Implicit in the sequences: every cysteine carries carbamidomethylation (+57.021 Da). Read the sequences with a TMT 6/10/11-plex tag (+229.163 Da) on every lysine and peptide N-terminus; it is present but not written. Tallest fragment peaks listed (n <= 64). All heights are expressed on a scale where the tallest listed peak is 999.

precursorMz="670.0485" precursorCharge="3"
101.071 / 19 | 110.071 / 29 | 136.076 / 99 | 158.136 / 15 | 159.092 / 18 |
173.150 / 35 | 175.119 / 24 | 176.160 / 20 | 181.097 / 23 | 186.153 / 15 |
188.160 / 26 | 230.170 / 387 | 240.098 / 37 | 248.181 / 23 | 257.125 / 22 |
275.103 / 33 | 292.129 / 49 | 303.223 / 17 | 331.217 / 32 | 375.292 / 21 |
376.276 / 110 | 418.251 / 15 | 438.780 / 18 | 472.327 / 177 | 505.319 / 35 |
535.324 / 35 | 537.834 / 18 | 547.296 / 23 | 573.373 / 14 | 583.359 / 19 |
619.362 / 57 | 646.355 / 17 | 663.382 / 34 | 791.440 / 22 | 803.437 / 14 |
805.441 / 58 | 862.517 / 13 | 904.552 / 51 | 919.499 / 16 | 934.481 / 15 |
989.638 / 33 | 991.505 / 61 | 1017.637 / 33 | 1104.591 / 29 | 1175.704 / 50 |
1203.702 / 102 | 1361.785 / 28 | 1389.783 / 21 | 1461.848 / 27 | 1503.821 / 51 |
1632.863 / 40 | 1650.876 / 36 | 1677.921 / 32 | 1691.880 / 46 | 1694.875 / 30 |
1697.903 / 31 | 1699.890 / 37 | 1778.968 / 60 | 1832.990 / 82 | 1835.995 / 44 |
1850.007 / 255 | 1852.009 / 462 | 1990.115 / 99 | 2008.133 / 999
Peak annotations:
parent	2008.133
tag ion	230.170
y1	376.276
b7	1203.702
y6	991.505
y4	805.441
y3	619.362
b4	904.552
b9	1503.821
a7	1175.704
b10	1632.863
y2	505.319
a5	989.638
b5	1017.637
y10	1677.921
b1	331.217
y7	1104.591
a8	1361.785
y8	1461.848
b3	547.296
b8	1389.783
Imm-W	159.092
b6(2+)	537.834
a1	303.223
y5	934.481
b2	418.251
Sequence: TSEKLGEWNEK
Assignment confidence: almost certain
Formula: C81[13C]12H149N18[15N]3O27
Error: -0.4 ppm
Share of listed intensity explained: 53%
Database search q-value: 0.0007
Protein match: Tumor protein D54 (TPD52L2, O43399)
Precursor neutral mass: 2007.124 Da
Order not fixed by the main ion series: none

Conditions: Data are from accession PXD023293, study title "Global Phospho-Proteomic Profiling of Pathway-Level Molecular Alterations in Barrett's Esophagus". Source species: Homo sapiens. Recorded for this sample: material: esophageal biopsy; multiplexed: Barrett's esophagus, paired adjacent normal and non-Barrett's control biopsies. The protease used was trypsin. Measurements were performed with Q Exactive HF-X as the instrument. Fragment m/z values are singly charged equivalents where a charge could be assigned, and as recorded otherwise.